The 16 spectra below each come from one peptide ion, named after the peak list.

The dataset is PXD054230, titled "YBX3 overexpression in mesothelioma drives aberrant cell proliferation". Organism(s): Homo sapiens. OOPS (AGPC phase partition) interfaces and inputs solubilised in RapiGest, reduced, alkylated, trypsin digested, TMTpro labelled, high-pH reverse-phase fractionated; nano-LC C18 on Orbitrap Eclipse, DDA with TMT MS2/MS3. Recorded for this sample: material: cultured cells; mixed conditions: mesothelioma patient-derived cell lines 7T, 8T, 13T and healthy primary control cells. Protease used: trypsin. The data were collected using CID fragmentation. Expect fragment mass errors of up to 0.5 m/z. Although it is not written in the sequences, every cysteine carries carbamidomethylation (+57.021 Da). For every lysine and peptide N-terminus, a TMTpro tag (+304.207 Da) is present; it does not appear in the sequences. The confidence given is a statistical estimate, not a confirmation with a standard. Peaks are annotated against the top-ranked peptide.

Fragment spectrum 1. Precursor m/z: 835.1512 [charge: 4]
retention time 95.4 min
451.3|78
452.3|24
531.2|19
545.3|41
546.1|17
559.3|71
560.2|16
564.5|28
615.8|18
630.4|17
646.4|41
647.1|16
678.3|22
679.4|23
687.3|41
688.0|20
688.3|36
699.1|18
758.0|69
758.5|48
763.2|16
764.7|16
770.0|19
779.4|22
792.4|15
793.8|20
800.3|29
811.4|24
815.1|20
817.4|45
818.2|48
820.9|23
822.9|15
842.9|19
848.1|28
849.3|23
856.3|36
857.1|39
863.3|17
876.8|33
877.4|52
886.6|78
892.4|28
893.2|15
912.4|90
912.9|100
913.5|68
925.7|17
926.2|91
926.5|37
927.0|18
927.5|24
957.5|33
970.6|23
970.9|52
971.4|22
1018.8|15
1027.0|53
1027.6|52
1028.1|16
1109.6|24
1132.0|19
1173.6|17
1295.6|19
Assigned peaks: 559.3: y5, 630.4: y6, 687.3: y7, 758.0: y14 2+, 793.8: y15 2+, 678.3: b4, 863.3: b6, 1109.6: b8, 1295.6: b9, 912.4: b14 2+, 1132.0: b18 2+, 560.2: y5 isotope
Likeliest peptide: GCGVGQMDWTQDLAPQNVELFGAPSEAR, 0.90
Backbone bonds with an ion: 10 of 27

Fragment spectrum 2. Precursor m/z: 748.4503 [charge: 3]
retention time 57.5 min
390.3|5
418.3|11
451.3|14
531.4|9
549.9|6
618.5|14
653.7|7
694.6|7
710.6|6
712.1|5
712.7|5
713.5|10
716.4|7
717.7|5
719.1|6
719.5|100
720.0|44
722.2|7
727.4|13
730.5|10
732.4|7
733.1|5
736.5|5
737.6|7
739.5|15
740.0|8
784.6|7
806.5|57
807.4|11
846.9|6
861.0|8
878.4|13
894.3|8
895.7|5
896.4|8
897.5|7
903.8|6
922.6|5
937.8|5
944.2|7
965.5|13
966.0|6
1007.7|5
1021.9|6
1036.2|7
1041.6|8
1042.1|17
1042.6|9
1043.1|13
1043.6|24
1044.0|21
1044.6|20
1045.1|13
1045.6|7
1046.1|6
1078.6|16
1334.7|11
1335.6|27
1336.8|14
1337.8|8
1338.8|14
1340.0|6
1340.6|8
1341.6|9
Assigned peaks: 451.3: y1, 549.9: y4 2+, 719.5: y7 2+, 418.3: b1, 806.5: b5, 390.3: a1, 807.4: b5 isotope
Likeliest peptide: LVSSDPEINTKK, 0.90
Backbone bonds with an ion: 4 of 11

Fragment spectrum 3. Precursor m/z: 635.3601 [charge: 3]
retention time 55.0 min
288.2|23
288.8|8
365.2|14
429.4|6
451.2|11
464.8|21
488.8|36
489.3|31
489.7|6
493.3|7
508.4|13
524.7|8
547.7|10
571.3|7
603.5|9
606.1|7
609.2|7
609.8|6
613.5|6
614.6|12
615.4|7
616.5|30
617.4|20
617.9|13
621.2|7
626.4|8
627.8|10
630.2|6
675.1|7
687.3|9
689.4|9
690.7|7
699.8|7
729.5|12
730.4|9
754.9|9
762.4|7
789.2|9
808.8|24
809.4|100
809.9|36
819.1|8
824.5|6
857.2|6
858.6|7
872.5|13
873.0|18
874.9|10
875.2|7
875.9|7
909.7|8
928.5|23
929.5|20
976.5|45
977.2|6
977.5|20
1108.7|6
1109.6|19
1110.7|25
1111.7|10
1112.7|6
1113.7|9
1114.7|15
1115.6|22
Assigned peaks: 288.2: y2, 976.5: y9, 488.8: y9 2+, 524.7: y10 2+, 616.5: b3, 729.5: b4, 928.5: b6, 687.3: b11 2+, 809.4: b13 2+
Likeliest peptide: TPLLQAPGGPHQDLR, 0.90
Backbone bonds with an ion: 6 of 14

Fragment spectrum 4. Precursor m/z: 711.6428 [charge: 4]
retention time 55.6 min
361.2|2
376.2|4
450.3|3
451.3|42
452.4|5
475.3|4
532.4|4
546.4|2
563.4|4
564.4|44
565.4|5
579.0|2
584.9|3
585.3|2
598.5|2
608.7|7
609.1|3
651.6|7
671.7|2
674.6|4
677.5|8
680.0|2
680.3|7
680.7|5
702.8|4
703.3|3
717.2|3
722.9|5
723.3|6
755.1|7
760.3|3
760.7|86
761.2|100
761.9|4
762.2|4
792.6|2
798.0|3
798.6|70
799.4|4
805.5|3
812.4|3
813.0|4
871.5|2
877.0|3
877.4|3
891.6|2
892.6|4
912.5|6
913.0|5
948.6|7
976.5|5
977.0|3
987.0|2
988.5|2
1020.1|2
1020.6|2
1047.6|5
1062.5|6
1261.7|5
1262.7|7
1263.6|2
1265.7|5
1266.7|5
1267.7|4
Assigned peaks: 451.3: y1, 564.4: y2, 677.5: y3, 805.5: y4, 892.6: y5, 1020.6: y6, 891.6: y10 2+, 1062.5: b7, 877.0: b10 2+, 912.5: b11 2+, 976.5: b12 2+, 1020.1: b13 2+, 452.4: y1 isotope, 565.4: y2 isotope
Likeliest peptide: SNPSENEEKEAQSQLIK, 0.99
Backbone bonds with an ion: 8 of 16

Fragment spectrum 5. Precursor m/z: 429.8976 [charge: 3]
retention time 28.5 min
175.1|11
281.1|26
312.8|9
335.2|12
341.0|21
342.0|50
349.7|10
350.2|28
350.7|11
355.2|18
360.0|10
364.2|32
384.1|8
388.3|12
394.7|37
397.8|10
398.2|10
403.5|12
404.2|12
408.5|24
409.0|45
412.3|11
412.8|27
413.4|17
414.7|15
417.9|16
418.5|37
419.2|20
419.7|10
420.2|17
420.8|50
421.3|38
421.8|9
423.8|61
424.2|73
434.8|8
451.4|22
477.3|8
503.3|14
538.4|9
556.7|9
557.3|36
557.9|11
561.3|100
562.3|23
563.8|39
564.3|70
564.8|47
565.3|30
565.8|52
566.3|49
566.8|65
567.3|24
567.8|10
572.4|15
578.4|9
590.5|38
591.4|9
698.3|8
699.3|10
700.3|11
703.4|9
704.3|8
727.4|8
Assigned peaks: 175.1: y1, 335.2: y2, 561.3: y4, 281.1: y4 2+, 698.3: y5, 349.7: y5 2+, 404.2: b1, 503.3: b2, 590.5: b3, 727.4: b4, 364.2: b4 2+, 412.8: b5 2+, 477.3: b6 2+, 557.3: b7 2+, 384.1: y6-H2O 2+, 572.4: b3-H2O, 424.2: parent-H2O 3+, 562.3: y4 isotope, 591.4: b3 isotope
Likeliest peptide: VVSHPECR, 0.99
Backbone bonds with an ion: 7 of 7

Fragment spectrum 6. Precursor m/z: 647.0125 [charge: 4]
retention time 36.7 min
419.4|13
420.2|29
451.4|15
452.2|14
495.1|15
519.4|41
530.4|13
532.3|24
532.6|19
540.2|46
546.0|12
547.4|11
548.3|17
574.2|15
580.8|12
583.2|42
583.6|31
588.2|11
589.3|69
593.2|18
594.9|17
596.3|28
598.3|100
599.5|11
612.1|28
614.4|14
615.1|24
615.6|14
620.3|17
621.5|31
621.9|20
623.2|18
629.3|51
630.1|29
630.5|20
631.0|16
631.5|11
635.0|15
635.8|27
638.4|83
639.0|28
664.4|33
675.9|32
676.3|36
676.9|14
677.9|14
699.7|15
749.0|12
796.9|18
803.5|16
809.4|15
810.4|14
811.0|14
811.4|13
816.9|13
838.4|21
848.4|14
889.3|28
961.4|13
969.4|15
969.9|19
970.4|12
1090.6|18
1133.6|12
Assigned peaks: 495.1: y3, 596.3: y4, 838.4: y6, 1090.6: y8, 889.3: y14 2+, 969.4: y15 2+, 420.2: b1, 519.4: b2, 594.9: b8 2+, 816.9: b11 2+, 583.6: b12 3+, 621.5: b13 3+
Likeliest peptide: DVECGEGHFCHDNQTCCR, 0.99
Backbone bonds with an ion: 11 of 17

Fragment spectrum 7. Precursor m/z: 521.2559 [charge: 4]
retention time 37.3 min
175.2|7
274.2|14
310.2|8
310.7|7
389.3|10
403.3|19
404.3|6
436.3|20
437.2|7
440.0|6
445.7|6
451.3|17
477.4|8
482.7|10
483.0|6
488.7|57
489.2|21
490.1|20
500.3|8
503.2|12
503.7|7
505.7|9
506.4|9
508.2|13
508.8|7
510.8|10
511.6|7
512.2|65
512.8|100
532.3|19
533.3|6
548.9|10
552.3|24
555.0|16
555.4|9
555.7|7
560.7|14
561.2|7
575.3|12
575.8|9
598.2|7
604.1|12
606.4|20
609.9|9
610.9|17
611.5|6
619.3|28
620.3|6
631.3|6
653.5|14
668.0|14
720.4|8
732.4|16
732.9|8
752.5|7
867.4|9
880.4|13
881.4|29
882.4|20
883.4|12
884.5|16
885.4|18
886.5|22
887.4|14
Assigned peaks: 175.2: y1, 274.2: y2, 403.3: y3, 532.3: y4, 619.3: y5, 310.2: y5 2+, 510.8: b6 2+, 575.3: b7 2+, 610.9: b8 2+, 668.0: b9 2+, 732.4: b10 2+, 404.3: y3 isotope, 533.3: y4 isotope, 620.3: y5 isotope
Likeliest peptide: THYSNIEANESEEVR, 0.90
Backbone bonds with an ion: 9 of 14

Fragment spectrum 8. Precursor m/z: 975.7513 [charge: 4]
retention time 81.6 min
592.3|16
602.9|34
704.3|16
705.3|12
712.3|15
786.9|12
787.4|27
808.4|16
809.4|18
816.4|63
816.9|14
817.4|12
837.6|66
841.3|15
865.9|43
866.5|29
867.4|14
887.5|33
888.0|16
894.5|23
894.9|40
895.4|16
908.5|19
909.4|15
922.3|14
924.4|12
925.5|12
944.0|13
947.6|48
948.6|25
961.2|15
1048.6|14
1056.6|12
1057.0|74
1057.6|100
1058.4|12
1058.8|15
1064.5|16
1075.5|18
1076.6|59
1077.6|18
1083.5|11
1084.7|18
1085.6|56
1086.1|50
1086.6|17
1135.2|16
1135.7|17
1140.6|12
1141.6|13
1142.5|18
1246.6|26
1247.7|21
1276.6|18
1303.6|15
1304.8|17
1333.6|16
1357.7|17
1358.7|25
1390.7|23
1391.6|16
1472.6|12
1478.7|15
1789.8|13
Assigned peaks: 837.6: y5, 908.5: y6, 602.9: y9 2+, 1333.6: y10, 887.5: y14 2+, 944.0: y15 2+, 1057.0: y17 2+, 1085.6: y18 2+, 1135.2: y19 2+, 947.6: b6, 1076.6: b7, 816.4: b12 2+, 1064.5: b17 2+, 948.6: b6 isotope, 1077.6: b7 isotope
Likeliest peptide: QQDATVEPETEVVGPELPDDLEPQAAPTSTK, 0.90
Backbone bonds with an ion: 11 of 30

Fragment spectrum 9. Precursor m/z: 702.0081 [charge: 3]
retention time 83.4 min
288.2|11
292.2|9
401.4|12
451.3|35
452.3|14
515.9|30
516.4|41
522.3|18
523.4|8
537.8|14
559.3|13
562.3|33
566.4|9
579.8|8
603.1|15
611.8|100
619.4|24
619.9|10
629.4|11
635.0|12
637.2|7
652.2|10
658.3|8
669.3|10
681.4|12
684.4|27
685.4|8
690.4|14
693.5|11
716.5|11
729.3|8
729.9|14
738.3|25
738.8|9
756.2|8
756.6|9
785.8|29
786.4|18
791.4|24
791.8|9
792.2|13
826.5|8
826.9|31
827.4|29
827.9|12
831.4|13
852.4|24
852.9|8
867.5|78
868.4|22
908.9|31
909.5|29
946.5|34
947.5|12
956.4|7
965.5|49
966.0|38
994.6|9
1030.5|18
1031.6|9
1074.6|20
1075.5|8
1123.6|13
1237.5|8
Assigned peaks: 288.2: y2, 401.4: y3, 516.4: y4, 629.4: y5, 716.5: y6, 831.4: y7, 946.5: y8, 1074.6: y9, 537.8: y9 2+, 1237.5: y10, 619.4: y10 2+, 566.4: b3, 681.4: b4, 867.5: b6, 1030.5: b7, 579.8: b8 2+, 637.2: b9 2+, 852.4: b13 2+, 908.9: b14 2+, 965.5: b15 2+, 729.3: b11-H2O 2+, 956.4: b15-H2O 2+, 738.3: b5 or b11 2+, 868.4: b6 isotope, 947.5: y8 isotope, 1031.6: b7 isotope, 1075.5: y9 isotope
Likeliest peptide: GGFDGEYQDDSLDLLR, 0.99
Backbone bonds with an ion: 12 of 15

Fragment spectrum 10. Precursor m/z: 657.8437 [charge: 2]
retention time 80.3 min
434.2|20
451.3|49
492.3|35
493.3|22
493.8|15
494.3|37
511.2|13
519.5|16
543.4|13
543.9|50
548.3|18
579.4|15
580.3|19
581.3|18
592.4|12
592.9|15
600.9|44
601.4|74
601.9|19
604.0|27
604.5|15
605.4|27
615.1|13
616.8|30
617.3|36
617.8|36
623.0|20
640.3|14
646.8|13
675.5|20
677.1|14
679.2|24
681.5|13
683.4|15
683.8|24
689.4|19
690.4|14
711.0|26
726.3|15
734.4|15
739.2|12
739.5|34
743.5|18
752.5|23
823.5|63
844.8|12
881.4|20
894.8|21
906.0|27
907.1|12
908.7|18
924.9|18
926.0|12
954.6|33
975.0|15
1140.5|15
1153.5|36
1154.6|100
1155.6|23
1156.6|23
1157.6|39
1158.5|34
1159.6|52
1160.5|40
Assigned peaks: 492.3: y3, 734.4: y5, 881.4: y6, 434.2: b1, 823.5: b4, 954.6: b5, 1140.5: b6
Likeliest peptide: EFIEMWR, 0.90
Backbone bonds with an ion: 5 of 6

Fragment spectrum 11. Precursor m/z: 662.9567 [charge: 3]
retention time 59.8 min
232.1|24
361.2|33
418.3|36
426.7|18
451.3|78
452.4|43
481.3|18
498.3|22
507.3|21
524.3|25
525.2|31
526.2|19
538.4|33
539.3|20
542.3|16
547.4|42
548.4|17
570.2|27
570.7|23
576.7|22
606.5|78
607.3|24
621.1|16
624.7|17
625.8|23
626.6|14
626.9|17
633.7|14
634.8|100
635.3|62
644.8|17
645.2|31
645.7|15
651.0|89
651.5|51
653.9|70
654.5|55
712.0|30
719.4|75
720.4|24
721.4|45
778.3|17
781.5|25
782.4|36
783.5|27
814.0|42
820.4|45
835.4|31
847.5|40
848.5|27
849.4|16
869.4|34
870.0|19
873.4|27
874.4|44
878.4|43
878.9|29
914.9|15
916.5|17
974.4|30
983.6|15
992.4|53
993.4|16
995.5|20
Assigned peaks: 232.1: y2, 361.2: y3, 547.4: y4, 719.4: y6, 820.4: y7, 992.4: y9, 576.7: y10 2+, 633.7: y12 2+, 507.3: b2, 606.5: b3, 721.4: b4, 778.3: b5, 835.4: b6, 995.5: b7, 634.8: b10 2+, 814.0: b13 2+, 878.4: b14 2+, 654.5: b11-H2O 2+, 712.0: b12-H2O 2+, 869.4: b14-H2O 2+, 548.4: y4 isotope, 607.3: b3 isotope, 720.4: y6 isotope, 993.4: y9 isotope
Likeliest peptide: MAVDGGCGDTGDWEGR, 0.99
Backbone bonds with an ion: 11 of 15

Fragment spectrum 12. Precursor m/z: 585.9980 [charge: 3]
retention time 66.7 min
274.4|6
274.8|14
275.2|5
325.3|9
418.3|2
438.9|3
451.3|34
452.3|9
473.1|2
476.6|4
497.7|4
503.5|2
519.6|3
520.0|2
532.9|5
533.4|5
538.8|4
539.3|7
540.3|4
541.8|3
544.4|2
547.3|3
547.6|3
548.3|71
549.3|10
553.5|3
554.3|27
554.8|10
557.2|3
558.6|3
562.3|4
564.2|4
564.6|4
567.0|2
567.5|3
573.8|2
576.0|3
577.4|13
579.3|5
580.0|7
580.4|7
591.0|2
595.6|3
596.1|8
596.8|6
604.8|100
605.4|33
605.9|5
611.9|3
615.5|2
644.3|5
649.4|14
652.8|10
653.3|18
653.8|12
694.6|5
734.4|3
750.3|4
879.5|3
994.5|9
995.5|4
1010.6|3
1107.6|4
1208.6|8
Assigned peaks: 451.3: y1, 548.3: y2, 274.8: y2 2+, 649.4: y3, 325.3: y3 2+, 418.3: b1, 879.5: b5, 994.5: b6, 1107.6: b7, 554.3: b7 2+, 1208.6: b8, 604.8: b8 2+, 653.3: b9 2+, 452.3: y1 isotope, 549.3: y2 isotope, 995.5: b6 isotope
Likeliest peptide: LNSEMDITPK, 0.99
Backbone bonds with an ion: 6 of 9

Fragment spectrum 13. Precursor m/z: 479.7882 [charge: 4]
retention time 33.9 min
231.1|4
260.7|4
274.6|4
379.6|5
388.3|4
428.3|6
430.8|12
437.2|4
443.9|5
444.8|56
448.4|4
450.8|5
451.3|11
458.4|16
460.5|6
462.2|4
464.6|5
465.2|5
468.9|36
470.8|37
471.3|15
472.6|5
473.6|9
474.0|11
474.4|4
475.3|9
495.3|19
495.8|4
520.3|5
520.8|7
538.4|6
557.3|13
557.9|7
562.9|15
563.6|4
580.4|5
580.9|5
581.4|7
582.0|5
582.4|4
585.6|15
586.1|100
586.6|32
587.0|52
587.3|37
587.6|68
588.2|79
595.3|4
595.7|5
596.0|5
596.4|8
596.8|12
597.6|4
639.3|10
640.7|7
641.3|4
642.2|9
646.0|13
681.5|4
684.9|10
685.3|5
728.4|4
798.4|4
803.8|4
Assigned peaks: 451.3: y1, 538.4: y2, 430.8: y6 2+, 557.3: y8 2+, 684.9: y11 2+, 475.3: parent-H2O 4+
Likeliest peptide: RSPGTPRPPGASK, 0.90
Backbone bonds with an ion: 5 of 12

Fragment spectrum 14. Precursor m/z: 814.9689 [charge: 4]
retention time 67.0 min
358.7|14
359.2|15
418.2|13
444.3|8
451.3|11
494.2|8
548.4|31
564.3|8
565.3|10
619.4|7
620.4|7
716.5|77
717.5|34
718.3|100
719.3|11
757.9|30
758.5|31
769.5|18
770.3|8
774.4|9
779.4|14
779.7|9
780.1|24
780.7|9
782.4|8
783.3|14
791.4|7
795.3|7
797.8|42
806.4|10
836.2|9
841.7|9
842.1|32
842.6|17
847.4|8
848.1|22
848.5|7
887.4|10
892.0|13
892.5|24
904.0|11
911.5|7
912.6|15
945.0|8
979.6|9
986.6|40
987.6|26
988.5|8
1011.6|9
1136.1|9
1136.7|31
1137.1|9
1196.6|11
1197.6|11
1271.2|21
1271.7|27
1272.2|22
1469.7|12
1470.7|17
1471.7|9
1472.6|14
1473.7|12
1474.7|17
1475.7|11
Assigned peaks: 451.3: y1, 548.4: y2, 619.4: y3, 716.5: y4, 358.7: y4 2+, 1474.7: y12, 1136.1: y17 2+, 757.9: y17 3+, 418.2: b1, 758.5: b4, 887.4: b5, 444.3: b5 2+, 986.6: b6, 892.5: b11 2+, 1271.7: b19 2+, 769.5: y5-H2O, 945.0: y13-H2O 2+, 717.5: y4 isotope, 770.3: y5-H2O isotope, 987.6: b6 isotope, 1475.7: y12 isotope
Likeliest peptide: IPENEVPAPVKPVTDSTSAPAPK, 0.90
Backbone bonds with an ion: 9 of 22

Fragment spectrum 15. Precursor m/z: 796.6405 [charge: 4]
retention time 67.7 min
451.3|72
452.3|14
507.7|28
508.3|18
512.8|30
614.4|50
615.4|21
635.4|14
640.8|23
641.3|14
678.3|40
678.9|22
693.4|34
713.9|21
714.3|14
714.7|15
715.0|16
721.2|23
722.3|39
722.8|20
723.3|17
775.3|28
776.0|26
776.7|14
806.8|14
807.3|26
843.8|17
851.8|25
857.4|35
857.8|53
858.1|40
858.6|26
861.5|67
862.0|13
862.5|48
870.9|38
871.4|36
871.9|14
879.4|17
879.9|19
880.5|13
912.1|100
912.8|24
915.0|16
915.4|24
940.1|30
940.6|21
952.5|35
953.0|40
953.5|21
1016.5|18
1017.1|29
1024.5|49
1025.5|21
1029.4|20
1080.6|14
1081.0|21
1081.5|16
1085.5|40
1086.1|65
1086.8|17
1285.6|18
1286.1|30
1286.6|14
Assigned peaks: 451.3: y1, 614.4: y2, 507.7: y5 2+, 713.9: y9 2+, 807.3: y11 2+, 870.9: y12 2+, 953.0: y13 2+, 635.4: y13 3+, 1016.5: y14 2+, 1081.0: y15 2+, 775.3: y16 3+, 693.4: b4, 861.5: b6, 1024.5: b7, 843.8: b12 2+, 879.4: b13 2+, 915.4: b14 2+, 1029.4: b16 2+, 1085.5: b17 2+, 1286.1: b20 2+, 678.3: y14 3+ or y8 2+, 452.3: y1 isotope, 615.4: y2 isotope, 1025.5: b7 isotope
Likeliest peptide: GESDPAYQQYQDAANNLREDYK, 0.99
Backbone bonds with an ion: 14 of 21

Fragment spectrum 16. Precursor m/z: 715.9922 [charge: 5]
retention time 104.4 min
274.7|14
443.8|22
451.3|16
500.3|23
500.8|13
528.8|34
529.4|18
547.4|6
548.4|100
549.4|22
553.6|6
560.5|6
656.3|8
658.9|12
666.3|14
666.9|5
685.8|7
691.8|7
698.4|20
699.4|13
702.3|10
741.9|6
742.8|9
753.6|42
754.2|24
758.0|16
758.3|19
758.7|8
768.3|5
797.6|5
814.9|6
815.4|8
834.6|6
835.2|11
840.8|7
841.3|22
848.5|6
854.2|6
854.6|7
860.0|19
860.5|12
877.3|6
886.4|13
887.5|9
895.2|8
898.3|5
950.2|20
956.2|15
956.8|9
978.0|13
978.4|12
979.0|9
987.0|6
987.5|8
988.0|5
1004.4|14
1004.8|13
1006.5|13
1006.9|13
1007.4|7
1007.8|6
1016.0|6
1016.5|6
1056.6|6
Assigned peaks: 451.3: y1, 548.4: y2, 274.7: y2 2+, 860.0: y20 3+, 815.4: b4, 886.4: b5, 1056.6: b7, 528.8: b7 2+, 549.4: y2 isotope, 887.5: b5 isotope
Likeliest peptide: YFAEALGPLQSFQARPDDLLINTYPK, 0.90
Backbone bonds with an ion: 6 of 25